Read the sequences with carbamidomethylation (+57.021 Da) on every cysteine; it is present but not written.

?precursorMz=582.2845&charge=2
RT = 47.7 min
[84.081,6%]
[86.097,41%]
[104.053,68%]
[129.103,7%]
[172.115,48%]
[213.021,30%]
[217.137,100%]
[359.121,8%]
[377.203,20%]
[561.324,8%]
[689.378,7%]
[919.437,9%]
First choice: MLDDQALTEK
Probability: 90%
Modified residues: none; Chemical formula: C48H82N12O19S; Intensity explained: 78%; Bonds covered: 4 of 9; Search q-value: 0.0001; Order taken from the database: M1-L2, A6-L7, T8-K10
Assignments: imm K-NH3 (84.081); imm L/I (86.097); imm M (104.053); y1-H2O (129.103); a2 (217.137); internal-DDQ (359.121); y3 (377.203); y5 (561.324); y6 (689.378); y8 (919.437)

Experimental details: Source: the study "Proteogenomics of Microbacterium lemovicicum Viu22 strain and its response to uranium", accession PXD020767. organism=Microbacterium sp. LEw-1055. Sample details: strain: Viu22. Peptides were generated by digestion with trypsin. MS instrument: Q Exactive HF.